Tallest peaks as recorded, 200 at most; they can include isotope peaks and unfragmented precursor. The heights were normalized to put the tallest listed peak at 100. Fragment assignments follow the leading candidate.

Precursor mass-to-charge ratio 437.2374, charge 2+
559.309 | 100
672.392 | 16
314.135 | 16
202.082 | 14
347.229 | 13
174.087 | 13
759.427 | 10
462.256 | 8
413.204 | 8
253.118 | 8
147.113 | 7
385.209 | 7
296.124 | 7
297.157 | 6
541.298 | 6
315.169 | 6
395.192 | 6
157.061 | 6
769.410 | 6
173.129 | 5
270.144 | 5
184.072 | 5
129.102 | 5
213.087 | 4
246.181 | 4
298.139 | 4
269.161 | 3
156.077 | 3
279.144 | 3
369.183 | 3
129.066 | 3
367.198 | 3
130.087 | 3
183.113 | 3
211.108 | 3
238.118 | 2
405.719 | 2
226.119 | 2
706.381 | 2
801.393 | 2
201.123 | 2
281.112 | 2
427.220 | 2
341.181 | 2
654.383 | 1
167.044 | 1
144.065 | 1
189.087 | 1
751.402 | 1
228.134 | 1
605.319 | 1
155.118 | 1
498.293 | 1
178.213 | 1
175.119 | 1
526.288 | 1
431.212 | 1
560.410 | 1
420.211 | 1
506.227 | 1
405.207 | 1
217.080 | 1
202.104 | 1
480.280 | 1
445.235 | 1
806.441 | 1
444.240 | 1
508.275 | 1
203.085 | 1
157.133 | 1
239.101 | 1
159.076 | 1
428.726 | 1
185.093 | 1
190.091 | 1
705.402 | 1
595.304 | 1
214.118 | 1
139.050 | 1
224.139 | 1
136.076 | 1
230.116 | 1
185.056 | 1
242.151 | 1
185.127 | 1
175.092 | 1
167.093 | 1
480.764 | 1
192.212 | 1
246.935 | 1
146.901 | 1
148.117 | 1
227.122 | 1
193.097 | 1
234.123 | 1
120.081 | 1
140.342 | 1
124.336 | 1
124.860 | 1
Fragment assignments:
- y1, 147.113
- y2, 246.181
- y3, 347.229
- y4, 462.256
- y5, 559.309
- y6, 672.392
- y7, 759.427
- b2, 202.082
- b3, 315.169
- y1-H2O, 129.102
- y1-NH3, 130.087
- y5-H2O, 541.298
- y6-H2O, 654.383
- b2-H2O, 184.072
- b2-NH3, 185.056
- b3-H2O, 297.157
- b3-NH3, 298.139
- b4-NH3, 395.192
- a2, 174.087
- prec-NH3++, 428.726
- int. SL-CO, 173.129
- int. SL-H2O, 183.113
- int. PD-CO, 185.093
- int. DT-CO, 189.087
- int. SL, 201.123
- int. PD, 213.087
- int. DT, 217.080
- int. PDT-H2O, 296.124
- int. PDT, 314.135
- int. SLPD, 413.204
- int. LPDT, 427.220
- y1 isotope, 148.117
- a2 isotope, 175.092
- int. DT-CO isotope, 190.091
- b2 isotope, 203.085
Ranked matches:
1. NSLPDTVK | confident
Elemental formula: C37H64N10O14
Calculated monoisotopic mass: 872.4603 Da

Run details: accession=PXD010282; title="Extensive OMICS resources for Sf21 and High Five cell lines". Organisms in this study: Spodoptera frugiperda and Trichoplusia ni. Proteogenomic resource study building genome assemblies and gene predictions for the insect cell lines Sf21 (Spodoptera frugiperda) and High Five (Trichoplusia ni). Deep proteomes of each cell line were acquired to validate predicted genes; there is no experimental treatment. Sample details: strain: High Five; material: cells; extract: tryptic peptides, high pH reversed-phase prefractionated; method: MaxQuant Andromeda peak list, HCD FTMS. The proteins were cleaved with trypsin. Multiply charged fragments may be listed at their singly charged m/z, since the data were charge-deconvoluted.